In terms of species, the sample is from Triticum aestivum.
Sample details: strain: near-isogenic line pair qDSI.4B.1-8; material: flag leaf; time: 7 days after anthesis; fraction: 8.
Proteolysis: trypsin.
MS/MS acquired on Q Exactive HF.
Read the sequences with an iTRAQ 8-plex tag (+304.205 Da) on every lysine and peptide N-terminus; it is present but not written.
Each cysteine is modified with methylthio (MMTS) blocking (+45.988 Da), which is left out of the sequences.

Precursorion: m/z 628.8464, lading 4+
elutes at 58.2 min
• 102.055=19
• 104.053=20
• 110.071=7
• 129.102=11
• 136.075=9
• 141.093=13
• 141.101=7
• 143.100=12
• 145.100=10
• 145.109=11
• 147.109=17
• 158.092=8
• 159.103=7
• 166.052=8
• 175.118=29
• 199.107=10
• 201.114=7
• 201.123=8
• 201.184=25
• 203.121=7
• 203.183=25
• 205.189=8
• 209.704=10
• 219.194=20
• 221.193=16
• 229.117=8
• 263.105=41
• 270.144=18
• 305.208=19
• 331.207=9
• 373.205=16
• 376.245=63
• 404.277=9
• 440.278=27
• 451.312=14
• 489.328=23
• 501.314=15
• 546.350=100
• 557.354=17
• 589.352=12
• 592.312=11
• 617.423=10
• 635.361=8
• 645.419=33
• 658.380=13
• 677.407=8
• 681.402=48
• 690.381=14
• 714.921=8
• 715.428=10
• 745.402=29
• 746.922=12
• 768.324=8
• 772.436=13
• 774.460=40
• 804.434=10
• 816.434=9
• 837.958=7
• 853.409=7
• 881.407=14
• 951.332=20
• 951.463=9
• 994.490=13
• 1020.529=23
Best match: ALGVEMDLSDKPM(+15.99)GLGVR, probability 99%
Formula: C94[13C]14H186N28[15N]2O33S2 | Calculated mass: 2511.3650 Da | Mass error: -3.4 ppm | Matched intensity: 57% | Bonds covered: 13 of 17 | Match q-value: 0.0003
Ion assignments:
b3 546.350
b1 376.245
y7-CH4SO 681.402
b5 774.460
b4 645.419
y7 745.402
y1 175.118
b7 1020.529
b2 489.328
immonium M 104.053
immonium E 102.055
y8-CH4SO^2 557.354
y7^2 373.205
y5 501.314
y10^2 690.381
y10-CH4SO^2 658.380
y12-CH4SO^2 772.436
y11^2 746.922
y8^2 589.352
y11-CH4SO^2 13C 715.428
a4 617.423
y12^2 804.434
y3 331.207
y11-CH4SO^2 714.921
internal LS 201.123
internal VE 229.117
y1-NH3 158.092
internal SDK 635.361